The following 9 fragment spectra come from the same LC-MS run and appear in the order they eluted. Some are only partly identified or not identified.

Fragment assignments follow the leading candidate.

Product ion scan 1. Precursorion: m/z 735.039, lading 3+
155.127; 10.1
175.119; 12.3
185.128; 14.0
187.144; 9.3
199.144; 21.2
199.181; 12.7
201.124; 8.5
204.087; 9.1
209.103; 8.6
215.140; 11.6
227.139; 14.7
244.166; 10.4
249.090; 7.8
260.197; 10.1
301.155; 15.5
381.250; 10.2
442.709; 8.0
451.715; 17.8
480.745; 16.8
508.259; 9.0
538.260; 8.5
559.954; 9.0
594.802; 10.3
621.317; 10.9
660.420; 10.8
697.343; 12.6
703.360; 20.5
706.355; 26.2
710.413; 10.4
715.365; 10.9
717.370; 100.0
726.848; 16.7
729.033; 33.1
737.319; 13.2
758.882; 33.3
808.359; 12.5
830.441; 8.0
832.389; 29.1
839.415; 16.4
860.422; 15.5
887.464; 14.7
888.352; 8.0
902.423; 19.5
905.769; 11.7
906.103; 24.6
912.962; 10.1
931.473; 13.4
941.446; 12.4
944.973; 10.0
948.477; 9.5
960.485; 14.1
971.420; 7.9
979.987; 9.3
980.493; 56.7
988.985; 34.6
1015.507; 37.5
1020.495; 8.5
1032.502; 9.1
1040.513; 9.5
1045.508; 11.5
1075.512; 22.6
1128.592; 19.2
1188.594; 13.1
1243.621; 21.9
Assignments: 199.14 = a2; 227.14 = b2; 260.20 = y2; 442.71 = b8-H2O 2+; 451.72 = b8 2+; 480.75 = y7 2+; 508.26 = b9 2+; 538.26 = y8 2+; 594.80 = y9 2+; 621.32 = y15 3+; 729.03 = parent-H2O 3+; 830.44 = y13 2+; 832.39 = y6; 902.42 = b8; 931.47 = y15 2+; 960.49 = y7; 979.99 = y16-H2O 2+; 988.99 = y16 2+; 1015.51 = b9; 1032.50 = y17 2+; 1075.51 = y8; 1128.59 = b10; 1188.59 = y9; 1243.62 = b11
Candidates, best first:
- [Delta:H(2)C(2)]-ISDSDRTTILDKC[Nethylmaleimide]NETIK: possible, 60%
Precursor neutral mass: 2202.095 Da

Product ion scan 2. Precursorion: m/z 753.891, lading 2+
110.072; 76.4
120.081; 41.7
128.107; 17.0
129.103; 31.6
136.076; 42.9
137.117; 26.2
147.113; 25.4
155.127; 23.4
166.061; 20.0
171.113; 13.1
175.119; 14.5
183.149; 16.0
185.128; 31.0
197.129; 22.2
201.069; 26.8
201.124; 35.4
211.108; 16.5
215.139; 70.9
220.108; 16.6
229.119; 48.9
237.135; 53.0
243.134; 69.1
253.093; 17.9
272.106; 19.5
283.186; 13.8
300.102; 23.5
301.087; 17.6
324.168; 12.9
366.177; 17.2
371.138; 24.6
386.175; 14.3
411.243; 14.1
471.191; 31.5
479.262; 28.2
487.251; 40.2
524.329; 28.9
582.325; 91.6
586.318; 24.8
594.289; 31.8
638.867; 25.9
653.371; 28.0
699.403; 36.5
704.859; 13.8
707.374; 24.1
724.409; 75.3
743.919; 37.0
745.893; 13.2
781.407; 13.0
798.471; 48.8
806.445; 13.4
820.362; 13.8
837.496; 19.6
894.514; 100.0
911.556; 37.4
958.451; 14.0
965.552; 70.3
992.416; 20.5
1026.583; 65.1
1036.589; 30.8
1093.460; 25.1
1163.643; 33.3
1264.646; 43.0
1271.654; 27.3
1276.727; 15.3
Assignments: 137.12 = y1-H2O; 155.13 = y1; 215.14 = a2; 243.13 = b2; 283.19 = y2; 371.14 = int(C[Nethylmaleimide]AA); 411.24 = y3; 471.19 = b3; 524.33 = y4; 653.37 = y5; 724.41 = y6; 837.50 = y7; 894.51 = y8; 965.55 = y9; 1036.59 = y10; 1264.65 = y11
Candidates, best first:
- LEC[Nethylmaleimide]AAGLAELQQK[Label:13C(6)15N(2)]: confident, 99%
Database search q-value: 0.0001 | Protein match: COP9 signalosome complex subunit 1b (CSN1b, Q9VVU5) | Precursor neutral mass: 1505.767 Da | Order taken from the database: L1-E2

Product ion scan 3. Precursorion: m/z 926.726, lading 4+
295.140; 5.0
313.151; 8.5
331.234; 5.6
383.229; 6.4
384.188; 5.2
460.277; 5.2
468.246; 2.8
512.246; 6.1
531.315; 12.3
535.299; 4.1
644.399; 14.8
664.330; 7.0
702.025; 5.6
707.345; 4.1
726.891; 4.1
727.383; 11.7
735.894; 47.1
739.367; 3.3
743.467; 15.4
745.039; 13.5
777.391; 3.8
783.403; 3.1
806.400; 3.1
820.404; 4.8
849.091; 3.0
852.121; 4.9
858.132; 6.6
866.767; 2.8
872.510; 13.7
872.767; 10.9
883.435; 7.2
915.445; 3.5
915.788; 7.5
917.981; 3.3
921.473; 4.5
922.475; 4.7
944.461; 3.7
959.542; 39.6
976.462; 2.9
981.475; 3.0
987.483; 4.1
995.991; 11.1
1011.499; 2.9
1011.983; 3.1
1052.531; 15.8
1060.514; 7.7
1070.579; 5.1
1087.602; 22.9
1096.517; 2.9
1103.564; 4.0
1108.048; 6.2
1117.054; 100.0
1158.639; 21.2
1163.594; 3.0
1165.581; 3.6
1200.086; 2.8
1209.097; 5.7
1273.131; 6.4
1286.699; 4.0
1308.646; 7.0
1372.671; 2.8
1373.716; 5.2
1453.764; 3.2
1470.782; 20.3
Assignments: 295.14 = int(PSQ-H2O); 313.15 = int(PSQ); 331.23 = y3; 383.23 = b4; 384.19 = int(PSQA); 460.28 = y4; 468.25 = int(EPQL); 512.25 = int(REEP); 531.32 = y5; 535.30 = y10-H2O 2+; 644.40 = y6; 664.33 = b17 3+; 702.03 = b18 3+; 726.89 = y14-H2O 2+; 727.38 = y14-NH3 2+; 735.89 = y14 2+; 743.47 = y7; 745.04 = b19 3+; 777.39 = b20 3+; 806.40 = b21 3+; 849.09 = b22 3+; 872.51 = y8; 872.77 = b23 3+; 883.44 = b15 2+; 915.45 = b24 3+; 915.79 = b24 3+ iso1; 944.46 = b25 3+; 959.54 = y9; 987.48 = b26 3+; 995.99 = b17 2+; 1052.53 = b18 2+; 1070.58 = y10-NH3; 1087.60 = y10; 1108.05 = b19-H2O 2+; 1117.05 = b19 2+; 1158.64 = y11; 1165.58 = b20 2+; 1200.09 = b21-H2O 2+; 1209.10 = b21 2+; 1273.13 = b22 2+; 1286.70 = y12; 1308.65 = b23 2+; 1372.67 = b24 2+; 1453.76 = y14-NH3; 1470.78 = y14
Candidates, best first:
- LPATPDELKQEEREEPQLEPSQAQSEVIAEALK as its M+1 isotope: confident, 99%
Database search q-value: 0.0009 | Protein match: Chaperone Ric-8 (ric8a, Q9W358) | Precursor neutral mass: 3702.875 Da (M+1 peak) | Order taken from the database: L1-T4, P5-E15, P16-Q17, A31-K33

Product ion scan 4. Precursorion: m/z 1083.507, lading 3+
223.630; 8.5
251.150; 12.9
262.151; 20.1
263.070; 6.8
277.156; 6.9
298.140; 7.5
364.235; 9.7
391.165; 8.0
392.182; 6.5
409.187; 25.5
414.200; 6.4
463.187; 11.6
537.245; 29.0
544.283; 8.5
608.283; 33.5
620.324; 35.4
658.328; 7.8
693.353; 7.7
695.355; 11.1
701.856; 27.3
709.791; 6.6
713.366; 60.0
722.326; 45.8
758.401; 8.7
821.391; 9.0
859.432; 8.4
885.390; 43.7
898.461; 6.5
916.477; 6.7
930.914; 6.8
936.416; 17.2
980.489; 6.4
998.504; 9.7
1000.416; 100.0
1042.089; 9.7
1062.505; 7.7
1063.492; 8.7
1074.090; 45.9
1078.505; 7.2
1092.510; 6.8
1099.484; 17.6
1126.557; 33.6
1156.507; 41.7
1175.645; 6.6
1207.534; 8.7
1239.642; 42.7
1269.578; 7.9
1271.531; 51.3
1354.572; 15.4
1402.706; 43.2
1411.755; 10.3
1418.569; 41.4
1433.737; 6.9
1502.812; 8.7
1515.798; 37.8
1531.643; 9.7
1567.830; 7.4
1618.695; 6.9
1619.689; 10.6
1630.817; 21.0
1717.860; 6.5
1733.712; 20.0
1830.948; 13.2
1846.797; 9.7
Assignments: 251.15 = b2; 262.15 = y2; 277.16 = int(LY); 364.24 = b3; 392.18 = int(YID); 414.20 = int(PSTQ); 620.32 = b11 2+; 695.36 = b6-H2O; 701.86 = b12 2+; 709.79 = y12 2+; 713.37 = b6; 758.40 = b13 2+; 859.43 = b15 2+; 980.49 = b9-H2O; 998.50 = b9; 1126.56 = b10; 1175.65 = b11-CH4SO; 1239.64 = b11; 1402.71 = b12; 1418.57 = y12; 1515.80 = b13; 1531.64 = y13; 1618.70 = y14; 1619.69 = y14 iso1; 1630.82 = b14; 1717.86 = b15; 1733.71 = y15; 1830.95 = b16; 1846.80 = y16
Candidates, best first:
- HILTTM[Oxidation]PSTQLYIDSLMDGVDYNAQM[Dioxidation]SR: unlikely, 25%
- HILTTM[Oxidation]PSTQLYIDSLM[Dioxidation]DGVDYNAQMSR: unlikely, 10%
Too few site-determining ions to place the modification firmly.
Precursor neutral mass: 3247.499 Da

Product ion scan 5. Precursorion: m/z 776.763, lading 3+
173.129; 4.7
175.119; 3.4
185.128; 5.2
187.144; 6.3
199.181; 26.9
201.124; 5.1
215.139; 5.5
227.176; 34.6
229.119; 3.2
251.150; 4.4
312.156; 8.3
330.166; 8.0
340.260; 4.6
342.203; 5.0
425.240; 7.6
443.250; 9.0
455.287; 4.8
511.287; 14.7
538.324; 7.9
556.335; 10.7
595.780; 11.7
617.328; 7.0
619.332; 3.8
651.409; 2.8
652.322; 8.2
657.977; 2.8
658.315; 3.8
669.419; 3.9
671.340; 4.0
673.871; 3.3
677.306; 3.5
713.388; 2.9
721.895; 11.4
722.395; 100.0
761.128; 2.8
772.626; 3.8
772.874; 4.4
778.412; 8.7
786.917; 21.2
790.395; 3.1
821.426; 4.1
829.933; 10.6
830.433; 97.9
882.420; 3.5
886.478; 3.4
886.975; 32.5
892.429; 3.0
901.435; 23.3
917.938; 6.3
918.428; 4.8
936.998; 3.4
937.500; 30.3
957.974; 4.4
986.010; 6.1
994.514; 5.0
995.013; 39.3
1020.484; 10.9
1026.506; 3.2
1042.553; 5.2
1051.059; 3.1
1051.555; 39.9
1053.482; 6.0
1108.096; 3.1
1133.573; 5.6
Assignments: 173.13 = int(LS-CO); 185.13 = y1; 187.14 = int(TL-CO); 199.18 = a2; 201.12 = int(LS); 215.14 = int(TL); 227.18 = b2; 229.12 = int(LD); 312.16 = int(PDV); 330.17 = int(LDT); 340.26 = b3; 342.20 = int(LLD); 425.24 = int(LPDV); 443.25 = int(LLDT); 455.29 = b4; 511.29 = y9 2+; 538.32 = b5-H2O; 556.34 = b5; 617.33 = y11 2+; 651.41 = b6-H2O; 669.42 = b6; 673.87 = y12 2+; 713.39 = y13-H2O 2+; 722.40 = y13 2+; 786.92 = y14 2+; 821.43 = y15-H2O 2+; 830.43 = y15 2+; 886.98 = y16 2+; 937.50 = y17 2+; 986.01 = y18-H2O 2+; 995.01 = y18 2+; 1042.55 = y19-H2O 2+; 1051.56 = y19 2+; 1108.10 = y20 2+
Candidates, best first:
- ILLDTLSEPLPDVSVSR[Label:13C(6)15N(4)]PSNR[Label:13C(6)15N(4)]: confident, 99%
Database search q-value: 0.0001 | Protein match: Methionine--tRNA ligase, mitochondrial (MetRS-m, Q9VFL5) | Precursor neutral mass: 2327.267 Da | Order taken from the database: P11-D12, V13-N20

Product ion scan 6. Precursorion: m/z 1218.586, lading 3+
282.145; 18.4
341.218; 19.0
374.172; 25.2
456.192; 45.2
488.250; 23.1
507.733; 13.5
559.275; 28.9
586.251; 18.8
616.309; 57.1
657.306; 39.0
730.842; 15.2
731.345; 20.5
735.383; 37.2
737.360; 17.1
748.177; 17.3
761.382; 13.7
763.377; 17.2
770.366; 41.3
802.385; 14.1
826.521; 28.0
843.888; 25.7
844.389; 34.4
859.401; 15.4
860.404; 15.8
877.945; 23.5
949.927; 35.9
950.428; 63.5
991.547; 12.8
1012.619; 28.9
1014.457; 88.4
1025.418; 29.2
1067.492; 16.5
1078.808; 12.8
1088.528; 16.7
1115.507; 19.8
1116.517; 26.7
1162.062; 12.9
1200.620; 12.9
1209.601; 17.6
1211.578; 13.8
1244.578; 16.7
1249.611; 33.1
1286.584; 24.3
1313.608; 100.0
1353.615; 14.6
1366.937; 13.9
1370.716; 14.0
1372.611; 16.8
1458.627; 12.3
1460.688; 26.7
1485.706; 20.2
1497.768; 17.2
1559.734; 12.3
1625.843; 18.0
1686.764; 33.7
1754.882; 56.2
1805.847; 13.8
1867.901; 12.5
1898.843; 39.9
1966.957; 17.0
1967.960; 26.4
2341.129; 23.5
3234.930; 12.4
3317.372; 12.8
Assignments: 341.22 = b3; 374.17 = int(PEF); 456.19 = int(PM[Oxidation]PN); 507.73 = y9 2+; 559.28 = y5; 586.25 = int(PDPEF); 657.31 = y12 2+; 730.84 = y13 2+; 731.35 = y13 2+ iso1; 770.37 = y7; 826.52 = b7; 843.89 = y15 2+; 844.39 = y15 2+ iso1; 877.95 = b14 2+; 949.93 = y17 2+; 950.43 = y17 2+ iso1; 1012.62 = b9; 1014.46 = y9; 1088.53 = b18-NH3 2+; 1115.51 = y10; 1116.52 = y10 iso1; 1162.06 = b19-NH3 2+; 1249.61 = y12-CH4SO; 1313.61 = y12; 1460.69 = y13; 1497.77 = b12; 1625.84 = b13; 1686.76 = y15; 1754.88 = b14; 1898.84 = y17; 1966.96 = b16; 1967.96 = b16 iso1
Candidates, best first:
- INLKPFISVC[Nethylmaleimide]EQQEPDPEFPTTPM[Oxidation]PNPEEGK as its M+1 isotope: probable, 90%
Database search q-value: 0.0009 | Protein match: AT28824p (Pgm2a, Q86NU8) | Precursor neutral mass: 3652.736 Da (M+1 peak) | Order taken from the database: I1-L3, K4-I7, S8-V9, C10-Q12, P15-D16, P17-E18, P20-T21, P23-M24, P25-N26, P27-K31

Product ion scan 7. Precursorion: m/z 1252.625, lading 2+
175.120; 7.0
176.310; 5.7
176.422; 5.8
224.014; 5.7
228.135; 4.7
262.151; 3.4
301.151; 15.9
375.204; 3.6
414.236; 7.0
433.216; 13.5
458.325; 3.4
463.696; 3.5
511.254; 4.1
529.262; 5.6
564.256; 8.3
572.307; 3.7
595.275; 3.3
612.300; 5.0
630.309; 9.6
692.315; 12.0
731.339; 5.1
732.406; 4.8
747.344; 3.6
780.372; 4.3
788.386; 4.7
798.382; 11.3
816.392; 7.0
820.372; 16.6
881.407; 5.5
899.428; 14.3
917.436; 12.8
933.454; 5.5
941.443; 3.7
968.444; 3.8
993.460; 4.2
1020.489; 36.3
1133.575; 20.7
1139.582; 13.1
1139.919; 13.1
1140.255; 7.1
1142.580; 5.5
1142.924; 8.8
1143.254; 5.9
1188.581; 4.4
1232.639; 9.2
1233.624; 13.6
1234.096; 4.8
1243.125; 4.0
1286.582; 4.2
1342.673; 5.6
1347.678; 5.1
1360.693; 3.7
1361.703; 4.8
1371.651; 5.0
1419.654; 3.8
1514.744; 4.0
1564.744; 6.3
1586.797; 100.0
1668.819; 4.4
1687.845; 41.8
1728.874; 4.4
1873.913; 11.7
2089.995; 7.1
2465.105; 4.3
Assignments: 175.12 = y1; 228.14 = int(NL); 262.15 = y2; 301.15 = b3; 414.24 = b4; 433.22 = y4; 511.25 = b5-H2O; 529.26 = b5; 564.26 = y5; 612.30 = b6-H2O; 630.31 = b6; 692.32 = y6; 798.38 = b7-H2O; 816.39 = b7; 820.37 = y7; 899.43 = b8-H2O; 917.44 = b8; 933.45 = y8; 1020.49 = y9; 1133.58 = y10; 1232.64 = y11; 1360.69 = y12; 1361.70 = y12 iso1; 1586.80 = y14; 1687.85 = y15; 1873.91 = y16; 2090.00 = y18
Candidates, best first:
- SVNLDTWTPEQVISLQQMGNSR as its M+1 isotope: confident, 99%
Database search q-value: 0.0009 | Precursor neutral mass: 2503.235 Da (M+1 peak) | Order taken from the database: S1-N3, P9-E10, G19-N20

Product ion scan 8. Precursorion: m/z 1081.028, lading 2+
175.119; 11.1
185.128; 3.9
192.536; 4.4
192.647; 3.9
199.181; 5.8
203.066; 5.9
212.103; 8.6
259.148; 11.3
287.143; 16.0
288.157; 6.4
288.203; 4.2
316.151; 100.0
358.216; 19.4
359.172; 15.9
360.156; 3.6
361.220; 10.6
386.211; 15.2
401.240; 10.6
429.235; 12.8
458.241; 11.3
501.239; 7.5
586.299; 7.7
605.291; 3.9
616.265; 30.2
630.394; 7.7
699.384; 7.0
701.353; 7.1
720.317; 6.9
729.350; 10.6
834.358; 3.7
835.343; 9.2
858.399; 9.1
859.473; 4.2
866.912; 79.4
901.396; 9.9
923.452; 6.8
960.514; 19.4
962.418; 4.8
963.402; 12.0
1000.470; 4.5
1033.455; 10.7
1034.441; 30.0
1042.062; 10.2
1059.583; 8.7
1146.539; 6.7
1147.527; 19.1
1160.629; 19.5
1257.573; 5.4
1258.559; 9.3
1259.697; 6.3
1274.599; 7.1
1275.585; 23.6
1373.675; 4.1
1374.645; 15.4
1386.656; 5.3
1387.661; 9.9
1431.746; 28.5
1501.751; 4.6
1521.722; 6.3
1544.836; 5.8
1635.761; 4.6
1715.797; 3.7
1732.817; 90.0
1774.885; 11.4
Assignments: 175.12 = y1; 185.13 = int(LA); 203.07 = b2; 212.10 = int(PN); 288.16 = a3; 316.15 = b3; 359.17 = int(PNF); 361.22 = y3; 401.24 = a4; 429.24 = b4; 458.24 = y4-H2O; 586.30 = int(PNFVQ); 605.29 = y5; 699.38 = int(PNFVQL); 720.32 = y6; 835.34 = y7; 858.40 = y15-NH3 2+; 866.91 = y15 2+; 923.45 = y16 2+; 963.40 = y8; 1034.44 = y9; 1147.53 = y10; 1257.57 = y11-H2O; 1258.56 = y11-NH3; 1275.59 = y11; 1374.65 = y12; 1521.72 = y13; 1635.76 = y14; 1715.80 = y15-NH3; 1732.82 = y15
Candidates, best first:
- SDLIPNFVQLAQDDQ[Deamidated]DSVR: probable, 95%
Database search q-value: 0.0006 | Protein match: Serine/threonine-protein phosphatase PP2A 65 kDa regulatory subunit (Pp2A-29B, P36179) | Precursor neutral mass: 2160.041 Da | Order taken from the database: S1-D2, Q15-D16, S17-V18

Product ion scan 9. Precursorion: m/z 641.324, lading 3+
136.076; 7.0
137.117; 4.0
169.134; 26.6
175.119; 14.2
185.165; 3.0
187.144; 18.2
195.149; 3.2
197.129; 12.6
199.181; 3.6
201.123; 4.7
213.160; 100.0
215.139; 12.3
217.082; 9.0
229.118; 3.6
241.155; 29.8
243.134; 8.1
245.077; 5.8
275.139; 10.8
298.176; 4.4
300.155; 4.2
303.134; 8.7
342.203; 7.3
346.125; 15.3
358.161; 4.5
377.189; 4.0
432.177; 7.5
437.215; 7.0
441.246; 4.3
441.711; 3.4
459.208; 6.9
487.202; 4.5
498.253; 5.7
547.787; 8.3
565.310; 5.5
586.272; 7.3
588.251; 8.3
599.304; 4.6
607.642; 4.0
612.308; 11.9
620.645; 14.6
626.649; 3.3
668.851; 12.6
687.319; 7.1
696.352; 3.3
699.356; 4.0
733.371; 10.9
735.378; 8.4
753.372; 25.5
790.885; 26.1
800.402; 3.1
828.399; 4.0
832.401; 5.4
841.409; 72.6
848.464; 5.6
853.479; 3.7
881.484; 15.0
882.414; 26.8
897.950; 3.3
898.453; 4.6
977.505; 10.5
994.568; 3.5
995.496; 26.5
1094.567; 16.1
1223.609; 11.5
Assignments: 175.12 = y1; 187.14 = int(LT-CO); 197.13 = int(LT-H2O); 201.12 = int(EV-CO); 213.16 = a2; 215.14 = int(LT); 217.08 = int(TD); 229.12 = int(EV); 241.16 = b2; 243.13 = int(EL); 245.08 = int(DE); 300.16 = int(IEG); 342.20 = b3; 346.13 = int(TDE); 358.16 = int(DEL); 377.19 = y6 2+; 437.22 = y3; 441.71 = y7 2+; 459.21 = int(LTDE); 487.20 = int(DELE); 498.25 = y8 2+; 547.79 = y9 2+; 565.31 = y4; 586.27 = b5; 612.31 = y10 2+; 668.85 = y11 2+; 696.35 = y5; 699.36 = b6; 733.37 = y12 2+; 753.37 = y6; 790.89 = y13 2+; 800.40 = a7; 828.40 = b7; 832.40 = y14-H2O 2+; 841.41 = y14 2+; 882.41 = y7; 897.95 = y15 2+; 898.45 = y15 2+ iso1; 995.50 = y8; 1094.57 = y9; 1223.61 = y10
Candidates, best first:
- [Delta:H(2)C(2)]-TLTDELEVIEGMKFDR: likely, 75%
Precursor neutral mass: 1920.950 Da

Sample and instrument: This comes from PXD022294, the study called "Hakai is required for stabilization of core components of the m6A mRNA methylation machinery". Species: Drosophila melanogaster. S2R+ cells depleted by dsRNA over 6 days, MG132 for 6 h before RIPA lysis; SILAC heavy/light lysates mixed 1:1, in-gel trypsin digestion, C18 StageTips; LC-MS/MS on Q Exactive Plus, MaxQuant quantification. Digested with trypsin. MS instrument: Q Exactive Plus | fragmentation: HCD.